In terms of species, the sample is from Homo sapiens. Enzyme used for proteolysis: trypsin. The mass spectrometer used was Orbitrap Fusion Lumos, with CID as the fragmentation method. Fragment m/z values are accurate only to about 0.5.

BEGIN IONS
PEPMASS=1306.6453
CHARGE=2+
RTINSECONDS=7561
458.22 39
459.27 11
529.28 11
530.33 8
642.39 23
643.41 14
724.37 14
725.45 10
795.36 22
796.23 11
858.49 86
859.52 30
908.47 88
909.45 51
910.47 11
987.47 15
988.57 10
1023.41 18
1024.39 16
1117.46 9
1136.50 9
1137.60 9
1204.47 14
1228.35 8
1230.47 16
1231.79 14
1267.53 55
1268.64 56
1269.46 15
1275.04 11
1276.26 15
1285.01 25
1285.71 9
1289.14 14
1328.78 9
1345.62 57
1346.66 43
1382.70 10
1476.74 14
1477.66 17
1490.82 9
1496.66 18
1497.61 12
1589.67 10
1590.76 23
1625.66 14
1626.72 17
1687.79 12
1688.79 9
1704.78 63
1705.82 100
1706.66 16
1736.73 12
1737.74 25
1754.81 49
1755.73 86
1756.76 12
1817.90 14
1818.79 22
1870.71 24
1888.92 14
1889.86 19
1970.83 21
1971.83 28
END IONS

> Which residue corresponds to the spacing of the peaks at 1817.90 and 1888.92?
The observed gap, 71.02, agrees with the residue mass of alanine (A), 71.04.

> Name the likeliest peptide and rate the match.
[TMT6plex]-LDAITDEENDMLDLAYGLTDR (confidence 0.99)

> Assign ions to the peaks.
458.22: b2; 459.27: b2 isotope; 529.28: b3; 642.39: b4; 724.37: y6; 795.36: y7; 796.23: y7 isotope; 858.49: b6; 859.52: b6 isotope; 908.47: y8; 909.45: y8 isotope; 987.47: b7; 988.57: b7 isotope; 1023.41: y9; 1136.50: y10; 1230.47: b9; 1267.53: y11; 1345.62: b10; 1346.66: b10 isotope; 1382.70: y12; 1476.74: b11; 1496.66: y13; 1497.61: y13 isotope; 1589.67: b12; 1625.66: y14; 1626.72: y14 isotope; 1687.79: b13-NH3; 1688.79: b13-NH3 isotope; 1704.78: b13; 1736.73: y15-H2O; 1737.74: y15-NH3; 1754.81: y15; 1817.90: b14; 1888.92: b15; 1889.86: b15 isotope; 1970.83: y17; 1971.83: y17 isotope

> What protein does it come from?
Adrenodoxin, mitochondrial (FDX1, P10109), residues 127 to 147.

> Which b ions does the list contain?
b2, b3, b4, b6, b7, b9, b10, b11, b12, b13, b14 and b15.